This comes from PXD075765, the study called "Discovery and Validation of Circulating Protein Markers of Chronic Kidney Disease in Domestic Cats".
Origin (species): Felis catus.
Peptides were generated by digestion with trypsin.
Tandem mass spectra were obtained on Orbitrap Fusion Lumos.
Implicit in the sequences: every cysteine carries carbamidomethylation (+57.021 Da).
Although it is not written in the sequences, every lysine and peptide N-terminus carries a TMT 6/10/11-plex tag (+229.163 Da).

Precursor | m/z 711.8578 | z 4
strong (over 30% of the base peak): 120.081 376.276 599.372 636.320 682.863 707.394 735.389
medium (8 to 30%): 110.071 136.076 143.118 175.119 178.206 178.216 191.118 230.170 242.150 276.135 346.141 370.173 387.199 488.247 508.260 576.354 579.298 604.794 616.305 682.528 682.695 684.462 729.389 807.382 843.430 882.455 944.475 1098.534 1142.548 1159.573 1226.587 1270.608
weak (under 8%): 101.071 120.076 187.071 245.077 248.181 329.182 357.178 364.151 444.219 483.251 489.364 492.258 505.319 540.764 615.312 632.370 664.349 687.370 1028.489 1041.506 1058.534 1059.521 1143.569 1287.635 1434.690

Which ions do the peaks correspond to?
y1 = 175.119 | y3 = 387.199 | y4 = 488.247 | y5 = 616.305 | y6 = 729.389 | y7 = 843.430 | y8 = 944.475 | y9 = 1058.534 | y10 = 1159.573 | y11 = 1287.635 | y12 = 1434.690 | b2 = 508.260 | b3 = 579.298 | b4 = 636.320 | b5 = 735.389 | b6 = 882.455 | b8 = 1098.534 | b10 = 1226.587 | y3-NH3 = 370.173 | y9-NH3 = 1041.506 | y10-NH3 = 1142.548 | y11-NH3 = 1270.608 | a5 = 707.394 | int DA = 187.071 | int LQ = 242.150 | int FQ = 276.135 | int TNL = 329.182 | int FTD-H2O = 346.141 | int DAGL = 357.178 | int FTD = 364.151 | imm Q = 101.071 | imm F = 120.081 | imm Y = 136.076 | whole tag = 230.170

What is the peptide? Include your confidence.
DYAGVFTDAGLAFQTNTNLQTPDR
Match confidence: near certain

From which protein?
Complement C3 (C3, A0ABI8ASK7), residues 635 to 658.

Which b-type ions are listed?
b2, b3, b4, b5, b6, b8 and b10.